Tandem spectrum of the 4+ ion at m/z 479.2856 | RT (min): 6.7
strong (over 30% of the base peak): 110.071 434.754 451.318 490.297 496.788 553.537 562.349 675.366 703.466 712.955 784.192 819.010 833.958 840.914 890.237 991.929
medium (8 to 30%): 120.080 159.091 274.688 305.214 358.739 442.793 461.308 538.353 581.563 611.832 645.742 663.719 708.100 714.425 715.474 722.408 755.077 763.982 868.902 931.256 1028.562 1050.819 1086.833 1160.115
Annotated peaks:
y1+ +K[TMTpro]: 451.32
b2+ +[TMTpro]-NA: 490.30
b5++ +LQH: 434.75
b8++ +WPA: 611.83
y2-NH3+: 562.35
H immonium: 110.07
W immonium: 159.09
cleaved tag: 305.21
Shortlist:
* [TMTpro]-NALQHWPALQK[TMTpro] [0.90]
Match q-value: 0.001 | Observed mass: 1913.113 Da

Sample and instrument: Source organism: Homo sapiens. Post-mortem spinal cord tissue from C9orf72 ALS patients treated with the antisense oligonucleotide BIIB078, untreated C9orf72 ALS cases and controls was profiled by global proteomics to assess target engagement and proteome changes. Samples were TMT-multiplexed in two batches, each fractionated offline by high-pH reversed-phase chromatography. Sample details: run type: fraction series; material: spinal cord tissue; extract: high-pH reversed-phase peptide fraction; fraction: 28. The peptides result from digestion with trypsin. Tandem mass spectra were obtained on Orbitrap Astral by means of HCD fragmentation.